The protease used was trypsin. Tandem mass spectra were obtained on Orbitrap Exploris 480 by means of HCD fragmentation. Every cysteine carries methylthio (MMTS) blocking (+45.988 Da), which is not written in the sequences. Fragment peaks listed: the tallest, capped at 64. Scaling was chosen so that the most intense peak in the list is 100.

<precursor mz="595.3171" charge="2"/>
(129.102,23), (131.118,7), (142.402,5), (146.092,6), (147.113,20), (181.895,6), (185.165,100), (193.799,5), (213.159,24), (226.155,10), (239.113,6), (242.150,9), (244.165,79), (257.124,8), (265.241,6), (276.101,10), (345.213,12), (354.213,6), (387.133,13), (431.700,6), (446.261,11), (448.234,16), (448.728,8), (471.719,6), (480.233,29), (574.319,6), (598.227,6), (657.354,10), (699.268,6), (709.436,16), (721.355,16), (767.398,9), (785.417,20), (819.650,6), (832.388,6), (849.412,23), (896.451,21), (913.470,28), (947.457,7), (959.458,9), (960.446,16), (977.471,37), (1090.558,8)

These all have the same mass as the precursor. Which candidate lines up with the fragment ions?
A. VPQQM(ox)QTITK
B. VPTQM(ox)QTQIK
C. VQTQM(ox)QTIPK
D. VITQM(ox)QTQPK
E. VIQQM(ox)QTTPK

Option E, VIQQM(ox)QTTPK. Matched b and y ions: 2 for A, 2 for B, 3 for C, 5 for D and 10 for E.

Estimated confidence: 99%
Peak identities: 185.165 -> a2 | 244.165 -> y2 | 977.471 -> y8 | 480.233 -> y8-H2O^2 | 913.470 -> y8-CH4SO | 213.159 -> b2 | 849.412 -> y7 | 129.102 -> y1-H2O | 785.417 -> y7-CH4SO | 147.113 -> y1 | 960.446 -> y8-NH3 | 721.355 -> y6 | 345.213 -> y3 | 446.261 -> y4 | 226.155 -> y2-H2O | 657.354 -> y6-CH4SO | 276.101 -> internal-QM(ox) | 242.150 -> internal-IQ | 959.458 -> y8-H2O | 257.124 -> internal-QQ | 1090.558 -> y9 | 574.319 -> y5 | 832.388 -> y7-NH3